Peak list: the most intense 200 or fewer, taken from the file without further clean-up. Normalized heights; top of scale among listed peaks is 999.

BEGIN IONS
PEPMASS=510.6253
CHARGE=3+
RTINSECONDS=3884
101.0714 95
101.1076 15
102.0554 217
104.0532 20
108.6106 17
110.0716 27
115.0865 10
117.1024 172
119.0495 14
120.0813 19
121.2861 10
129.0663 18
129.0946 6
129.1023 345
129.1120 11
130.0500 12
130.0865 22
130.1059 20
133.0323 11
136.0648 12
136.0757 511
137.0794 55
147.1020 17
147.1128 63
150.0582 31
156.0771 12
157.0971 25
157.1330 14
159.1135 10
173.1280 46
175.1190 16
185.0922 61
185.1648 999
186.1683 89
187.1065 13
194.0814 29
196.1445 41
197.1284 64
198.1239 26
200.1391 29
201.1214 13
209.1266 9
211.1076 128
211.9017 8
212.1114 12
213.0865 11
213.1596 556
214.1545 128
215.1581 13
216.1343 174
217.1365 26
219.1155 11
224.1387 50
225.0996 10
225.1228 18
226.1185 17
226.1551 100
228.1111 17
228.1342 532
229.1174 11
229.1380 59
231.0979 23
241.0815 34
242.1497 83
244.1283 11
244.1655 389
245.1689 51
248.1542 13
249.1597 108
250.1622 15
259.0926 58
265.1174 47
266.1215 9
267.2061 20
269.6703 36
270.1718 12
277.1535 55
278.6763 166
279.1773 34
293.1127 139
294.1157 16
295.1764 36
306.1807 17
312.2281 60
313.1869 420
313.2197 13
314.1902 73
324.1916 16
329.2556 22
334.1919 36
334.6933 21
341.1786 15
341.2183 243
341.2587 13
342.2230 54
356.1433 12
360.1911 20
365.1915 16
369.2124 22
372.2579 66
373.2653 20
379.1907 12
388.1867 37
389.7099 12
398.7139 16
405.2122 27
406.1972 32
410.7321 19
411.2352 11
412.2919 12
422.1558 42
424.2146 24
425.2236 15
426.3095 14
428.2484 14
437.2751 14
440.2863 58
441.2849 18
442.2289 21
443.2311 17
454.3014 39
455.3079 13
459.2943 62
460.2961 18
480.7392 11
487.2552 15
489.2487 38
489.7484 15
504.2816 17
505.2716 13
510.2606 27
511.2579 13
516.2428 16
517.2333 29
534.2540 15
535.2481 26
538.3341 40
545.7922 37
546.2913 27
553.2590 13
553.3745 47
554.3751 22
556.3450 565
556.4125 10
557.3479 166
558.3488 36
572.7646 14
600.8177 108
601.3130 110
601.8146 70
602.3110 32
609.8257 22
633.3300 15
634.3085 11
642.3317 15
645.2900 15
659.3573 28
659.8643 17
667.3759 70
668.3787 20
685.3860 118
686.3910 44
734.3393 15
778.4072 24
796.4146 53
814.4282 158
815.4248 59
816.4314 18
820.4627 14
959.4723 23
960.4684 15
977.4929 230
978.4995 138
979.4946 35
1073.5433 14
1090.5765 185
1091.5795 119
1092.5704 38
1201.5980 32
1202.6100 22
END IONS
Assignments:
- 185.1648: a2
- 556.3450: y5
- 213.1596: b2
- 228.1342: int. VQ
- 136.0757: immonium Y
- 313.1869: int. PSK
- 244.1655: y2
- 129.1023: y1-H2O
- 341.2183: int. LVQ
- 977.4929: y8
- 102.0554: immonium E
- 1090.5765: y9
- 216.1343: int. SK
- 557.3479: y5 13C
- 278.6763: y5 2+
- 814.4282: y7
- 293.1127: int. YE
- 978.4995: y8 13C
- 214.1545: int. QL-CO
- 1091.5795: y9 13C
- 685.3860: y6
- 601.3130: y10-NH3 2+
- 249.1597: int. LY-CO
- 600.8177: y10-H2O 2+
- 226.1551: y2-H2O
- 101.0714: immonium Q
- 186.1683: a2 13C
- 242.1497: int. QL
- 314.1902: int. PSK 13C
- 667.3759: y6-H2O
- 601.8146: y10-NH3 2+ 13C
- 372.2579: y3
- 147.1128: y1
- 459.2943: y4
- 185.0922: int. PS
- 312.2281: b3
- 815.4248: y7 13C
- 229.1380: int. VQ 13C
- 440.2863: b4
- 259.0926: int. EE
- 137.0794: immonium Y 13C
- 277.1535: int. LY
- 342.2230: int. LVQ 13C
- 796.4146: y7-H2O
- 245.1689: y2 13C
- 553.3745: b5
- 265.1174: int. YE-CO
- 686.3910: y6 13C
- 422.1558: int. YEE
- 538.3341: y5-H2O
- 454.3014: int. LVQL
- 489.2487: y8 2+
- 545.7922: y9 2+
- 388.1867: int. LYE-H2O
- 295.1764: int. PSK-H2O
- 269.6703: y5-H2O 2+
- 558.3488: y5 13C2
- 334.1919: y6-H2O 2+
- 979.4946: y8 13C2
- 279.1773: y5 2+ 13C
- 241.0815: int. EE-H2O
- 406.1972: int. LYE
- 602.3110: y10-NH3 2+ 13C2
- 200.1391: int. VQ-CO
- 659.3573: y11 2+
- 405.2122: int. QLY
- 546.2913: y9 2+ 13C
- 217.1365: int. SK 13C
- 198.1239: int. SK-H2O
- 157.0971: int. PS-CO
- 231.0979: int. EE-CO
- 609.8257: y10 2+
- 554.3751: b5 13C
- 130.0865: y1-NH3
- 442.2289: int. EPSK
- 334.6933: y6-H2O 2+ 13C
- 373.2653: y3 13C
- 668.3787: y6-H2O 13C
- 441.2849: y4-H2O
- 816.4314: y7 13C2
- 460.2961: y4 13C
- 659.8643: y11 2+ 13C
- 504.2816: int. VQLY
- 294.1157: int. YE 13C
- 398.7139: y7-H2O 2+
- 489.7484: y8 2+ 13C
- 534.2540: int. QLYE
- 250.1622: int. LY-CO 13C
- 101.1076: immonium K
- 1073.5433: y9-NH3
- 455.3079: int. LVQL 13C
- 215.1581: int. QL-CO 13C
- 356.1433: int. EEP
- 270.1718: y5-H2O 2+ 13C
- 412.2919: a4
- 480.7392: y8-NH3 2+
- 266.1215: int. YE-CO 13C
Peptide: VLVQLYEEPSKPK (0.99)
Molecular formula: C71H116N16O21; Theoretical neutral mass: 1528.8501 Da; Precursor error: +2.6 ppm; Explained intensity: 84%; Observed mass: 1528.854 Da

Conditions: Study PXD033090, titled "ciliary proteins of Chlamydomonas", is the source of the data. Source species: Chlamydomonas reinhardtii. Recorded for this sample: strain: 21gr (CC-1690, mt+); genotype: wild type; material: cilia. Digestion: trypsin. How were the spectra acquired? On Q Exactive HF, using HCD.